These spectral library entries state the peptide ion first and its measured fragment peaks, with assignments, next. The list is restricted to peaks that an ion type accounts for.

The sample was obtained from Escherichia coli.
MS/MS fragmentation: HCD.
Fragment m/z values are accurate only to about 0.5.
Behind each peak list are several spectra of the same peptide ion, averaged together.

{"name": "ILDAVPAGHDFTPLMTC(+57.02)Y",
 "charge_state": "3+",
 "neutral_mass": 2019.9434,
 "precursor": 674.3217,
 "peaks": [[227.17, 29, "b2+"], [324.18, 21, "b3-H2O+ or y2-H2O+"], [342.18, 100, "y2+ or b3+"], [385.22, 7, "a4+"], [413.28, 29, "b4+"], [425.23, 12, "y3-H2O+"], [443.17, 25, "y3+"], [444.34, 5, "y3+ M+1"], [484.37, 11, "a5+"], [512.35, 17, "b5+"], [574.19, 7, "y4+"], [619.41, 6, "b12++"], [667.83, 8, "b13++"], [724.57, 5, "b14++"], [784.49, 6, "y6+"], [1136.71, 7, "b11+"], [1219.59, 11, "b12-H2O+"], [1220.65, 9, "b12-H2O+ M+1"], [1237.67, 20, "b12+"], [1238.63, 12, "b12+ M+1"], [1447.75, 17, "b14+"], [1448.71, 10, "b14+ M+1"]]}
Match probability: 0.99

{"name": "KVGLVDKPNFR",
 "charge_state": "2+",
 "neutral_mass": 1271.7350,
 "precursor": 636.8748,
 "peaks": [[175.09, 17, "y1+"], [211.10, 7, "b2-NH3+"], [267.19, 9, "b3-H2O+"], [370.29, 11, "a4+"], [398.30, 10, "b4+"], [497.26, 16, "b5+"], [523.43, 96, "y9++"], [533.40, 39, "y4+"], [573.04, 23, "y10++"], [612.33, 22, "b6+"], [661.50, 100, "y5+"], [662.52, 38, "y5+ M+1"], [740.46, 20, "b7+"], [776.45, 81, "y6+"], [777.54, 26, "y6+ M+1"], [858.43, 7, "y7-NH3+"], [875.52, 55, "y7+"], [876.47, 30, "y7+ M+1"], [1045.59, 100, "y9+"], [1046.62, 76, "y9+ M+1"], [1070.70, 7, "a10+"], [1098.70, 7, "b10+"], [1144.66, 11, "y10+"]]}
Match probability: 0.99

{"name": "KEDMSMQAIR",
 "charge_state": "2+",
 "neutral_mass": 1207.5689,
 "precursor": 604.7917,
 "peaks": [[158.08, 2, "y1-NH3+"], [175.11, 13, "y1+"], [240.10, 16, "b2-H2O+"], [342.22, 4, "y3-NH3+"], [355.12, 3, "b3-H2O+"], [705.36, 34, "y6+"], [706.44, 5, "y6+ M+1"], [722.29, 3, "b6+"], [836.43, 40, "y7+"], [837.44, 7, "y7+ M+1"], [850.48, 2, "b7+"], [904.36, 2, "b8-NH3+"], [921.43, 4, "b8+"], [933.48, 3, "y8-H2O+"], [934.49, 4, "y8-NH3+"], [951.46, 92, "y8+"], [952.42, 11, "y8+ M+1"], [1062.43, 9, "y9-H2O+"], [1080.47, 100, "y9+"], [1081.49, 21, "y9+ M+1"]]}
Match probability: 0.99